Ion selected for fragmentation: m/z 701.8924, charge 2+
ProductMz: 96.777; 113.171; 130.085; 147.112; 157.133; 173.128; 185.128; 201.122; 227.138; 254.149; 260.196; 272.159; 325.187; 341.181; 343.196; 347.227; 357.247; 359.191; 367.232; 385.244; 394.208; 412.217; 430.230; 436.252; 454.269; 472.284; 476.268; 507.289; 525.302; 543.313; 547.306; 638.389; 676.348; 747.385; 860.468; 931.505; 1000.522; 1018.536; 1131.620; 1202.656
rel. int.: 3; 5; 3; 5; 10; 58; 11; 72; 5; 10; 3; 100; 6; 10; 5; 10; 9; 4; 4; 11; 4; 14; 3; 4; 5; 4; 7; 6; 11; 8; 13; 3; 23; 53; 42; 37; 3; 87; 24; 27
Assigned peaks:
  147.112 y1 +K
  260.196 y2 +L
  347.227 y3 +S
  476.268 y4 +E
  547.306 y5 +A
  676.348 y6 +E
  747.385 y7 +A
  860.468 y8 +L
  931.505 y9 +A
  1018.536 y10 +S
  1131.620 y11 +L
  1202.656 y12 +A
  201.122 b2 +SL
  272.159 b3 +A
  385.244 b4 +L
  543.313 b6 +SA
  130.085 y1-NH3
  1000.522 y10-H2O
  254.149 b3-H2O
  367.232 b4-H2O
  525.302 b6-H2O
  638.389 b7-H2O
  173.128 a2
  357.247 a4
  157.133 internal LA-CO
  185.128 internal LA
  343.196 internal ALSA
Top hit: SLALSALAEAESLK - 99%
Modified residues: none
Molecular formula: C61H107N15O22
Calculated mass: 1401.7715 Da
Measured neutral mass: 1401.770 Da
Residues whose order the peaks leave open: S1-L2

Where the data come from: Recorded for this sample: organism: Synechococcus; treatment: cyanophage infection. The protease here was trypsin. Mass spectrometer: Q Exactive. Fragmentation method: HCD.